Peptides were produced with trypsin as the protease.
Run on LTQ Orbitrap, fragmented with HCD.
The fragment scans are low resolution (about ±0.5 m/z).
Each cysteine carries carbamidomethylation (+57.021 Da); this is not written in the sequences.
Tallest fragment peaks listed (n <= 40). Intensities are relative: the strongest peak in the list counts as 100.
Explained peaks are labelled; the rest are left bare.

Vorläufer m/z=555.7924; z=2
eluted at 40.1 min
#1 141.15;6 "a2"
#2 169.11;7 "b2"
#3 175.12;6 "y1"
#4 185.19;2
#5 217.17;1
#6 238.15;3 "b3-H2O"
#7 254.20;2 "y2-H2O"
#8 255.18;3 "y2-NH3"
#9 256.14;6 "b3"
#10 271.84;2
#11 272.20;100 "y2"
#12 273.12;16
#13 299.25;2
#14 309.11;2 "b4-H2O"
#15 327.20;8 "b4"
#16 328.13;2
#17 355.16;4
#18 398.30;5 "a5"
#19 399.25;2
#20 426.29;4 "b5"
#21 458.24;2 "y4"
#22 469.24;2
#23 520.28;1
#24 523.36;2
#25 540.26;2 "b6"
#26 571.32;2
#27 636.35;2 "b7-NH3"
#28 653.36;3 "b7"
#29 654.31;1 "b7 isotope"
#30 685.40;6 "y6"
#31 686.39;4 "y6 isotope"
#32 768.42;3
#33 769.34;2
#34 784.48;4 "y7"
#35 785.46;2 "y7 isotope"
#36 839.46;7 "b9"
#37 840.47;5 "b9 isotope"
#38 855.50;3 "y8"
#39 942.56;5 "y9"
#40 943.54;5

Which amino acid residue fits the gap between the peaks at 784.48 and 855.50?
It works out to 71.02, which fits alanine (A) (residue mass 71.04).

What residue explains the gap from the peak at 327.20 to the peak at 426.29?
Delta = 99.09; match: valine (V) (residue mass 99.07).

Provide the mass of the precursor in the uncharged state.
1109.570 Da, obtained as 2 × (m/z − 1.00728).

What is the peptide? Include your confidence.
APSAVNLADPR
Match confidence: probable

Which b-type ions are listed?
b2, b3, b4, b5, b6, b7 and b9.

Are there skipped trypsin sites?
No.